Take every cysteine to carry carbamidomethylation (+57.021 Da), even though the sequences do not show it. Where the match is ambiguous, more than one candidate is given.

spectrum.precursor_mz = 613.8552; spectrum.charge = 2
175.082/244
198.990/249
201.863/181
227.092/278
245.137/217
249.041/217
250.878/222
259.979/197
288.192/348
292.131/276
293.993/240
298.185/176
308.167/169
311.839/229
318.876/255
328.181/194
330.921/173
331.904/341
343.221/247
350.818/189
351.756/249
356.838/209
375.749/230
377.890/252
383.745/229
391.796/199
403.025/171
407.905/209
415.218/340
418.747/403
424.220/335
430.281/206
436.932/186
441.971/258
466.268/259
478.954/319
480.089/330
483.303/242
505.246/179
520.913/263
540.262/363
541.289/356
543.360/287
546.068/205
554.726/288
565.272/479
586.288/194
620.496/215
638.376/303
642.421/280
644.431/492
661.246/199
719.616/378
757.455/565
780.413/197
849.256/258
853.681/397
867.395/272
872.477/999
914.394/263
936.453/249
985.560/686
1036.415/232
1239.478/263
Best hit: AAVLDDVIAALR (99%)
Elemental formula: C54H95N15O17 | Theoretical neutral mass: 1225.7030 Da | Precursor mass error: -5.9 ppm | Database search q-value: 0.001 | Stretches of unproven order: A1-V3, A9-R12
Interpreted peaks:
* 430.28 = y4
* 543.36 = y5 +I
* 642.42 = y6 +V
* 757.46 = y7 +D
* 872.48 = y8 +D
* 985.56 = y9 +L

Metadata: Sample origin: Halobacterium salinarum NRC-1. Recorded for this sample: strain: NRC-1; material: cell envelope extract; extract: cell envelope proteins, tryptic digest. Digested with trypsin. For these measurements the instrument was maXis.